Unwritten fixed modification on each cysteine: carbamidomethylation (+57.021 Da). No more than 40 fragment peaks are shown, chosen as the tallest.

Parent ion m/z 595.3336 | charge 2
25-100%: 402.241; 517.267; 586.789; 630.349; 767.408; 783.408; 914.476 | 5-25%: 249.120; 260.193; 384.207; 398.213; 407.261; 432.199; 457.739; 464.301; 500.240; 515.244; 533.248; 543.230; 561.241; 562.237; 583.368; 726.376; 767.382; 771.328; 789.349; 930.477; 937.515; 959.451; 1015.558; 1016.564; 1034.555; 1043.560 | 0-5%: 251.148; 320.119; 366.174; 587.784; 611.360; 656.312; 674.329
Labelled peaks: 260.193 y2 +LK, 407.261 y3 +F, 726.376 y6 +FGD, 611.360 b5, 783.408 b7 +GD, 930.477 b8 +F, 1043.560 b9 +L, 1015.558 y9-H2O, 583.368 a5, 320.119 int(FGD), 1016.564 y9-H2O isotope
Peptide call: RPPIFGDFLK
Match confidence: very strong, 99%
Next best: n/a
Mods: none
Monoisotopic mass: 1188.6655 Da
Error: -10.8 ppm
Bond coverage: 5 of 9
Order not fixed by the main ion series: R1-I4, G6-D7
Further peaks fit a co-eluting peptide: EFFHIDIGGR (2+, m/z 595.79): 402.241 y4, 517.267 y5, 561.241 b4, 630.349 y6, 767.408 y7, 789.349 b6, 914.476 y8, 959.451 b8

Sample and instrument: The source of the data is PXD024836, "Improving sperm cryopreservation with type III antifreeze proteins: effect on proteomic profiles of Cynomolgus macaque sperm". Conditions of this sample: organism: Macaca fascicularis; material: sperm. Cleaved with trypsin. Instrument of acquisition: timsTOF Pro.